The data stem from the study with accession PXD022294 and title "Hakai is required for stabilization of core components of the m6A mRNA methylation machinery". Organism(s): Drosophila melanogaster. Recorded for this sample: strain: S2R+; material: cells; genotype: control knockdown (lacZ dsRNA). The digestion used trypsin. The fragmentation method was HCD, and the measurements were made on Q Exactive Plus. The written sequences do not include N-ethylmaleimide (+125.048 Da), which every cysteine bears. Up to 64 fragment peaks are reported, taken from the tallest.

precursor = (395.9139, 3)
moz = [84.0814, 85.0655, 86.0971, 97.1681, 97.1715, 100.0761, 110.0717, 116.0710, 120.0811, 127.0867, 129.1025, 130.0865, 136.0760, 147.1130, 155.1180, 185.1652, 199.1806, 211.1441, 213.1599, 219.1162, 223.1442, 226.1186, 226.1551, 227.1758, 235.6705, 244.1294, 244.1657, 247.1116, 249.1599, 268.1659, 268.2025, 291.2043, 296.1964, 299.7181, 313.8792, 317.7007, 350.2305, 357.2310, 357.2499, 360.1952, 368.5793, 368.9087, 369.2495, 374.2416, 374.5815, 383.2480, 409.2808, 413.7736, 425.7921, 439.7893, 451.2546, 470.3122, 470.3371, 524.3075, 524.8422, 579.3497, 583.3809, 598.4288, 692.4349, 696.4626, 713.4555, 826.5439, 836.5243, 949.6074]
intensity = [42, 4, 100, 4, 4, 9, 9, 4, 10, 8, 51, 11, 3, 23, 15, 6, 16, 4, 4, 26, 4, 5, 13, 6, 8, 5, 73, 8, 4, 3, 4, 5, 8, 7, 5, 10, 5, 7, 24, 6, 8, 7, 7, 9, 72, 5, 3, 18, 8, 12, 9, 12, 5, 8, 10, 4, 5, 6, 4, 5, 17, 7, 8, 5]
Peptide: M(ox)VLIDKLLPK [firm]
Modified residues: oxidation on M1
Formula: C55H100N12O14S
Calculated monoisotopic mass: 1184.7203 Da
Precursor mass error: -0.3 ppm
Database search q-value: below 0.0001
Precursor neutral mass: 1184.720 Da
Assigned peaks: 86.0971 [immonium L/I], 244.1657 [y2], 374.5815 [parent-CH4SO+++], 129.1025 [y1-H2O], 84.0814 [immonium K-NH3], 219.1162 [a2], 357.2499 [y3], 147.1130 [y1], 413.7736 [y7++], 713.4555 [y6], 199.1806 [int LI-CO], 226.1551 [y2-H2O], 470.3122 [y8++], 130.0865 [y1-NH3], 247.1116 [b2], 296.1964 [b3-CH4SO], 235.6705 [y4++], 524.3075 [b5-CH4SO], 299.7181 [y5++], 357.2310 [y6++], 826.5439 [y7], 360.1952 [b3], 185.1652 [int VL-CO], 598.4288 [y5], 227.1758 [int LI], 291.2043 [y5-NH3++], 470.3371 [y4], 244.1294 [int DK], 313.8792 [y8+++], 213.1599 [int VL], 211.1441 [int LP], 409.2808 [b4-CH4SO]